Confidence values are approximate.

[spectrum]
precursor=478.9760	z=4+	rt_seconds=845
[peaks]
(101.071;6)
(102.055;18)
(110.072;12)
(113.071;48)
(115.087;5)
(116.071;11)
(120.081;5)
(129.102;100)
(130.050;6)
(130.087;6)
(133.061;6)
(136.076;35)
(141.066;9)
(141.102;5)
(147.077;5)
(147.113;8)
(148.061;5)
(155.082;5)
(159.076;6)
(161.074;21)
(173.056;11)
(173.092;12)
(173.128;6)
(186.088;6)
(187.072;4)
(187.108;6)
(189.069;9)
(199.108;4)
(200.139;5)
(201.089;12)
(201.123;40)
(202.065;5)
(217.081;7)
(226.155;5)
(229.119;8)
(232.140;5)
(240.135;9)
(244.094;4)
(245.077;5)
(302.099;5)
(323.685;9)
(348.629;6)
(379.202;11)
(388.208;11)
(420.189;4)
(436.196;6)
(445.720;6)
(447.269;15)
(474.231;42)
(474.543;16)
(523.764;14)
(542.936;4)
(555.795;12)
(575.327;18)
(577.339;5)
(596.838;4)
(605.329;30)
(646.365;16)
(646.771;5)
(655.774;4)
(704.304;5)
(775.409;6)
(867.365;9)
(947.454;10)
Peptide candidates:
1. GMGQKDSYVGDEAQSKRG, firm, 99%
Mods: none | Chemical formula: C77H125N25O30S | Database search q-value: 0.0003 | Observed mass: 1911.875 Da | Order not shown by the fragments: G1-M2, G3-S7, S15-K16, R17-G18
Explained peaks:
101.071 immonium Q
102.055 immonium E
136.076 immonium Y
161.074 a(2)
189.069 b(2)
232.140 y(2)
302.099 int. GDE
323.685 y(6)(2+)
379.202 y(7)-18(2+)
388.208 y(7)(2+)
445.720 y(8)(2+)
447.269 y(4)
474.231 y(9)(2+)
523.764 y(10)(2+)
575.327 y(5)
646.365 y(6)
704.304 b(7)
775.409 y(7)
867.365 b(8)
947.454 y(9)

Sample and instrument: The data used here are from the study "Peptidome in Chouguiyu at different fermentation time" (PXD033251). The sample was obtained from Siniperca chuatsi. Sample details: material: fermented fish (Chouguiyu); treatment: spontaneous fermentation; time: 8 days fermentation; extract: peptide extract (0.01 M HCl, ethanol deproteinised). Which protease was used? None; the peptides were measured undigested. For these measurements the instrument was Q Exactive HF and fragmentation was done by HCD.